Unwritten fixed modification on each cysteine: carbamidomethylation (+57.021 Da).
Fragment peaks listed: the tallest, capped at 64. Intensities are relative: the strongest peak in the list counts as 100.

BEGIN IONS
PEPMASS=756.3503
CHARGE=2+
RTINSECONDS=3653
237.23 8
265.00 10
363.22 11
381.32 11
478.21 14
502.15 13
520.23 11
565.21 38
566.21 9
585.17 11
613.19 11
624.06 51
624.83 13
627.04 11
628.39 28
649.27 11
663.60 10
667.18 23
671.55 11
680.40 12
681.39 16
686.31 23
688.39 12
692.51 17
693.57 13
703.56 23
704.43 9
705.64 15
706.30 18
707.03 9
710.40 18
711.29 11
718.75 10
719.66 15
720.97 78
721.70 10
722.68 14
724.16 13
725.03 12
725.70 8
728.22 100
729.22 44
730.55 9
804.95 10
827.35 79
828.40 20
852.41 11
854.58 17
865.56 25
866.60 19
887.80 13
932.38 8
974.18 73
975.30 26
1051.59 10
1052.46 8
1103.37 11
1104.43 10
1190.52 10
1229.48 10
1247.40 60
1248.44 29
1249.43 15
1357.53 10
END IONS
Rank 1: TYGSEFVYSDHAK[Label:13C(6)15N(2)], 0.99
Modified residues: a heavy SILAC label on K13
Formula: C62[13C]6H94N14[15N]2O23
Monoisotopic mass: 1510.6820 Da
Bond coverage: 9 of 12
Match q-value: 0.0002
Order not fixed by the main ion series: T1-Y2, E5-F6, H11-A12
Peak annotations: a2 at 237.23; b2 at 265.00; y3 at 363.22; y4 at 478.21; y5 at 565.21; y5 M+1 at 566.21; y11²⁺ at 624.06; b6-H2O at 667.18; y6 at 728.22; y6 M+1 at 729.22; y7 at 827.35; y7 M+1 at 828.40; y9 at 1103.37; y10 at 1190.52; y11-H2O at 1229.48; y11 at 1247.40; y11 M+1 at 1248.44; b12 at 1357.53

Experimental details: The origin of the sample is Homo sapiens. The study identifies interaction partners of the retromer-associated sorting nexin SNX3 in human cells to understand how SNX3-retromer sorts the Wnt chaperone Wntless. GFP, GFP-SNX3 and GFP-SNX12 expressing RPE-1 cells were SILAC-labelled, immunoisolated with GFP traps, pooled and analysed together in one multiplexed LC-MS/MS dataset. Conditions of this sample: strain: RPE-1; material: cell lysate; extract: GFP nanotrap immunoprecipitation; silac channels: GFP (light), GFP-SNX3 (medium), GFP-SNX12 (heavy). Proteolysis was carried out with trypsin. Instrument: LTQ Orbitrap Velos, CID. Low-resolution MS/MS; allow 0.5 m/z on fragment masses.